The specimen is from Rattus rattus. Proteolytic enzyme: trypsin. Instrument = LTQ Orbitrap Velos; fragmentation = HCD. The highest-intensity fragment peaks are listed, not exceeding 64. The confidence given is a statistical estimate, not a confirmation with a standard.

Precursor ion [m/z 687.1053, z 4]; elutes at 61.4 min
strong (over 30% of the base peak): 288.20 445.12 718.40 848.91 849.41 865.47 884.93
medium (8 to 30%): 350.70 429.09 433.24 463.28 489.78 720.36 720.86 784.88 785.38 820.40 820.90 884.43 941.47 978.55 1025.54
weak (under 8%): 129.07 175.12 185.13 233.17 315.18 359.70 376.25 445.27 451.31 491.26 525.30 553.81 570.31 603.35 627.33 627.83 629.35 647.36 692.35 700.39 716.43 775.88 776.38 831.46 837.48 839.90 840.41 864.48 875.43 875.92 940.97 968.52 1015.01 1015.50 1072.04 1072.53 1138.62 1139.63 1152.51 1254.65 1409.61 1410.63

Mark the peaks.
175.12 -> y1 +R, 288.20 -> y2 +L, 603.35 -> y5 +LSD, 716.43 -> y6 +L, 831.46 -> y7 +D, 968.52 -> y8 +H, 1025.54 -> y9 +G, 1138.62 -> y10 +L, 627.33 -> y11^2+ +D, 720.36 -> y13^2+ +GE, 784.88 -> y14^2+ +E, 820.40 -> y15^2+ +A, 848.91 -> y16^2+ +G, 884.43 -> y17^2+ +A, 940.97 -> y18^2+ +L, 376.25 -> b1 +[+304.2054]-A, 463.28 -> b2 +S, 647.36 -> b4 +PS, 718.40 -> b5 +A, 865.47 -> b6 +F, 978.55 -> b7 +L, 1015.50 -> b18^2+, 1072.04 -> b19^2+ +L, 775.88 -> y14-H2O^2+, 839.90 -> y16-H2O^2+, 840.41 -> y16-NH3^2+, 875.43 -> y17-H2O^2+, 875.92 -> y17-NH3^2+, 445.27 -> b2-H2O, 629.35 -> b4-H2O, 700.39 -> b5-H2O, 837.48 -> a6, 129.07 -> int. AG, 185.13 -> int. LA, 627.83 -> y11^2+ 13C, 720.86 -> y13^2+ 13C, 776.38 -> y14-H2O^2+ 13C, 785.38 -> y14^2+ 13C, 820.90 -> y15^2+ 13C, 849.41 -> y16^2+ 13C, 1072.53 -> b19^2+ 13C, 1139.63 -> y10 13C

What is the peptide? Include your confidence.
[+304.2054]-ASPSAFLAGAEGEDLGHDLLSDLR
Est. probability: 0.99
Close rivals: none close

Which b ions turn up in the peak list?
b1, b2, b4, b5, b6, b7, b18 and b19.